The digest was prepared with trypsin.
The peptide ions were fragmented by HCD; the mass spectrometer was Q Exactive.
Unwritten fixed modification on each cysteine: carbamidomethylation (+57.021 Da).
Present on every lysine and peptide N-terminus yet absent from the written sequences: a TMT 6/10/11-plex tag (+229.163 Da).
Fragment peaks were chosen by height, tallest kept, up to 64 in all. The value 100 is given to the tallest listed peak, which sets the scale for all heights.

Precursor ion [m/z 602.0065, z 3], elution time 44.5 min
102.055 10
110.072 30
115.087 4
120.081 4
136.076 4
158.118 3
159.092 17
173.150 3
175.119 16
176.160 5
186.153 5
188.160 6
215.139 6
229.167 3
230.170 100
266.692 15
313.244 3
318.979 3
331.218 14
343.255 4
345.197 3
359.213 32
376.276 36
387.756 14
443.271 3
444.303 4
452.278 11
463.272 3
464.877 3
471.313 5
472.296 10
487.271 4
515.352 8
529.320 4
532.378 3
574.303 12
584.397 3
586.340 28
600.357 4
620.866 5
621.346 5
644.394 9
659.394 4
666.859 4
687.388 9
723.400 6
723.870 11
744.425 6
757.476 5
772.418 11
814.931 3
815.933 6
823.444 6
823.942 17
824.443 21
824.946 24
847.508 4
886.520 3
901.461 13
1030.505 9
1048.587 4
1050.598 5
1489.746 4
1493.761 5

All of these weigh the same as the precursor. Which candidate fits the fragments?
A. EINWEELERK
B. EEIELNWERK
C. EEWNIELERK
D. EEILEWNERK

A: EINWEELERK.

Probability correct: 99%
Peak labels: 376.276 (y1) | 532.378 (y2) | 266.692 (y2(2+)) | 387.756 (y4(2+)) | 452.278 (y5(2+)) | 666.859 (y8(2+)) | 723.400 (y9(2+)) | 359.213 (b1) | 472.296 (b2) | 586.340 (b3) | 772.418 (b4) | 901.461 (b5) | 1030.505 (b6) | 515.352 (y2-NH3) | 644.394 (y3-NH3) | 757.476 (y4-NH3) | 886.520 (y5-NH3) | 443.271 (y5-H2O(2+)) | 444.303 (a2) | 744.425 (a4) | 102.055 (imm E) | 159.092 (imm W) | 230.170 (cleaved tag)